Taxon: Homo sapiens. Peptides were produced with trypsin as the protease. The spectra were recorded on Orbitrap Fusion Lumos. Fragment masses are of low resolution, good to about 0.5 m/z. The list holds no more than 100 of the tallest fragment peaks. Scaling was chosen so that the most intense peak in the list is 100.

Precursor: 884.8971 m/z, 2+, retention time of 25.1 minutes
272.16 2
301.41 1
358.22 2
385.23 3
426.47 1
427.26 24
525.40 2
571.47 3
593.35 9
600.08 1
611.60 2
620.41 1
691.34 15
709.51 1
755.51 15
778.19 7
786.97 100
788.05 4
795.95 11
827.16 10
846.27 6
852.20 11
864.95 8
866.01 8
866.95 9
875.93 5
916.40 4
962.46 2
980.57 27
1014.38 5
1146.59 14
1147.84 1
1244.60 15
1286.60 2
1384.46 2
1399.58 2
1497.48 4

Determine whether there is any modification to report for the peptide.
Yes, modified as follows: a TMT 6/10/11-plex tag on the N-terminus, phosphorylation on S3 and phosphorylation on S5.

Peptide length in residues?
It has 14 residues.

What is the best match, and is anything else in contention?
(+229.16)-AGS(+79.97)PS(+79.97)PQPSGELPR (0.99)

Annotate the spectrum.
y2 at 272.16 | b2 at 358.22 | y3 at 385.23 | b3-H3PO4 at 427.26 | y5 at 571.47 | b5-H3PO4 at 691.34 | y7 at 755.51 | p-H2O++ at 875.93 | b7-H3PO4 at 916.40 | y9 at 980.57 | b7 at 1014.38 | y11-H3PO4 at 1146.59 | y11 at 1244.60 | b11-H3PO4 at 1286.60 | b12-H3PO4 at 1399.58 | b12 at 1497.48